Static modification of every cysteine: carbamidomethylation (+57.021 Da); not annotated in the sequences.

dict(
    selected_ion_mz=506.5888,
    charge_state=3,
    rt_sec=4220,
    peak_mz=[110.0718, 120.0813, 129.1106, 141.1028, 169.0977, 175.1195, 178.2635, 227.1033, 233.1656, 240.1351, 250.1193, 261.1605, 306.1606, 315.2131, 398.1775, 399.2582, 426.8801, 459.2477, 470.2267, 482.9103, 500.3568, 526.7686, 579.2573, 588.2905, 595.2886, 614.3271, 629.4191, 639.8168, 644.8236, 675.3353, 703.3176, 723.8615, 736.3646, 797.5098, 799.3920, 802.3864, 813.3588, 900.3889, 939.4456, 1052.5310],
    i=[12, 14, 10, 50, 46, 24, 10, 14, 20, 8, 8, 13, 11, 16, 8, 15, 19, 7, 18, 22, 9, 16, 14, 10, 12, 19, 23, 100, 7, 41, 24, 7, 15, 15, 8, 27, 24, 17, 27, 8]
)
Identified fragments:
  639.82 y10++
  141.10 a2
  169.10 b2
  675.34 y11++
  802.39 y6
  939.45 y7
  175.12 y1
  703.32 y5
  482.91 y12+++
  426.88 y10+++
  470.23 y7++
  526.77 y8++
  120.08 imm F
  227.10 internal-PE
  110.07 imm H
  588.29 y4
  240.14 b3
  1052.53 y8
  723.86 y12++
  459.25 y3
Best hit: APAPEIHVDEHFR (uncertain); APAPELHVDEHFR (uncertain)
Mass alone cannot separate the I and L versions.
Observed mass: 1516.745 Da

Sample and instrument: Organism: Rhizobium etli CFN 42. The sample: strain: CFN42; material: free-living cells; setting: free-living culture; time: 6 h growth; medium: minimal medium with ammonium chloride and succinate. Peptides were produced with trypsin as the protease. Recorded with HCD fragmentation (instrument: LTQ).